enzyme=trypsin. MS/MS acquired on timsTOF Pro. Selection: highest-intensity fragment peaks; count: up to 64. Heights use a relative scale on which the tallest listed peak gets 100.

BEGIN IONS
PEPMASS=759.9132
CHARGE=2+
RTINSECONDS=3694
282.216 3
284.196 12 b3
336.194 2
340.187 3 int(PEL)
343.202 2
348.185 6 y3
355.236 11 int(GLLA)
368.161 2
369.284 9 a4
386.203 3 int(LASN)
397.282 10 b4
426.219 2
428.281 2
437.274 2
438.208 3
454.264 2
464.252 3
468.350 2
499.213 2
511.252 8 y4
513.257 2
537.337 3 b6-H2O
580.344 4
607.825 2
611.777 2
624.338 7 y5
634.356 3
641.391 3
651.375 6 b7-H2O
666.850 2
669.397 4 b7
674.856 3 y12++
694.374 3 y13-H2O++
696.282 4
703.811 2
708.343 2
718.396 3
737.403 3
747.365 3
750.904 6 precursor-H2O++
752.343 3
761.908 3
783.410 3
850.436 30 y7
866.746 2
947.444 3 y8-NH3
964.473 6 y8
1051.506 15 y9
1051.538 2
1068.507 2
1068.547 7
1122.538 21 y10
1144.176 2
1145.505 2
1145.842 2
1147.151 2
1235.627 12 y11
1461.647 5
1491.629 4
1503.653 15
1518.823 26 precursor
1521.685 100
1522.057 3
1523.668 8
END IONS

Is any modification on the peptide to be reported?
None.

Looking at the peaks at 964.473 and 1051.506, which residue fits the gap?
Gap 87.033: serine (S), residue mass 87.032.

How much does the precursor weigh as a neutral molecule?
(m/z − 1.00728) × 2 = 1517.812 Da.

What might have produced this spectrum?
IGLLASNPELYSNK (99%)